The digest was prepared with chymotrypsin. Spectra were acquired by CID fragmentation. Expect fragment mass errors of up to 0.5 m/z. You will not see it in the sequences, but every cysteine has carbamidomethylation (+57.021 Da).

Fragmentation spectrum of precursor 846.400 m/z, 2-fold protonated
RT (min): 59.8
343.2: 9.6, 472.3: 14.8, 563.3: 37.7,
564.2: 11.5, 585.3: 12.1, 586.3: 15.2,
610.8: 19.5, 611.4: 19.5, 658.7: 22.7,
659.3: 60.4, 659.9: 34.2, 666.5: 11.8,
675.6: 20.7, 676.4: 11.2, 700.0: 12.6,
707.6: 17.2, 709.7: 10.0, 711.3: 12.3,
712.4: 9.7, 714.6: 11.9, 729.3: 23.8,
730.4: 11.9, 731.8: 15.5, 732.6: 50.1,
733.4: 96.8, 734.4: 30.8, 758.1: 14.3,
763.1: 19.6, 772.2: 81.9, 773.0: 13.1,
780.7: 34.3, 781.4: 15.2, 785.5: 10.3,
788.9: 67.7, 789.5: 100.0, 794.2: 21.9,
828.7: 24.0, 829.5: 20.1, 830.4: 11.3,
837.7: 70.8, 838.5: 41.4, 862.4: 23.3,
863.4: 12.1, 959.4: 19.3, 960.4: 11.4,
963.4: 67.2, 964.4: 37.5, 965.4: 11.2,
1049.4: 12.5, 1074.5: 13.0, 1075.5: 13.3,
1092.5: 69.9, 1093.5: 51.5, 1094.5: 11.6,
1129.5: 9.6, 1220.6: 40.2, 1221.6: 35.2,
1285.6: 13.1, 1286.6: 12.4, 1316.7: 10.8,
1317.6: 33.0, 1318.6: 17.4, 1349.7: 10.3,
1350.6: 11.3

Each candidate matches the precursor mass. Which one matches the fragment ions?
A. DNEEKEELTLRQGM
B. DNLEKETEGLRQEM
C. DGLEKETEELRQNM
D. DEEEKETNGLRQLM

Select B (DNLEKETEGLRQEM). How many b and y ions does each candidate match? 3 for A, 21 for B, 4 for C and 4 for D.

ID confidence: very high, 99%
Interpreted peaks:
b3	343.2
b4	472.3
y4	563.3
y4 M+1	564.2
y10^2	610.8
y5-NH3	659.3
b6-H2O	711.3
b6	729.3
b6 M+1	730.4
y12^2	731.8
y6	733.4
y6 M+1	734.4
b13^2	772.2
y13^2	788.9
precursor-H2O^2	837.7
y7	862.4
y7 M+1	863.4
b8	959.4
b8 M+1	960.4
y8	963.4
y8 M+1	964.4
y9	1092.5
y9 M+1	1093.5
b10	1129.5
y10	1220.6
y10 M+1	1221.6
b11	1285.6
b11 M+1	1286.6
y11	1349.7